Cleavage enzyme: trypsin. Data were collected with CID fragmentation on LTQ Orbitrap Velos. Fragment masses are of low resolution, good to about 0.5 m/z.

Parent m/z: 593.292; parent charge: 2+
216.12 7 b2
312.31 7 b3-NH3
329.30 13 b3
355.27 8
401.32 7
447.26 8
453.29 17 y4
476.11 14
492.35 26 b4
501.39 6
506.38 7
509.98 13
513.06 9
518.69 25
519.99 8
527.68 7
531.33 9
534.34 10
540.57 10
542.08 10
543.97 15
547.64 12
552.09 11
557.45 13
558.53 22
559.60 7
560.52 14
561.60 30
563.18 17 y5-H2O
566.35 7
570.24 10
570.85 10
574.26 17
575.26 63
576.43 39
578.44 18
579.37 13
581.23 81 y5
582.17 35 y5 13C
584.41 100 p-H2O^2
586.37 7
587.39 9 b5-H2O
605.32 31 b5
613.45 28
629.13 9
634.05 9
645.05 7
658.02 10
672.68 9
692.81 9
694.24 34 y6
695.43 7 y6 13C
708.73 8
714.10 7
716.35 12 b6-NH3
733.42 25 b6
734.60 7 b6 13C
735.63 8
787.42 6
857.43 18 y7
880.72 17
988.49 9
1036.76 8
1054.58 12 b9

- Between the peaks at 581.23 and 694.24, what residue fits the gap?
  The step is 113.01; leucine or isoleucine (L/I) has residue mass 113.08 and matches it.

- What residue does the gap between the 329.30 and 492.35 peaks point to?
  Gap of 163.05 observed, consistent with residue mass 163.06 for tyrosine (Y).

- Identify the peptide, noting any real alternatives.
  {"NTLYLQM[Oxidation]SSL": "very strong"}

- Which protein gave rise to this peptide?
  Immunoglobulin heavy variable 3-64D (IGHV3-64D, A0A0J9YX35), residues 96 to 105.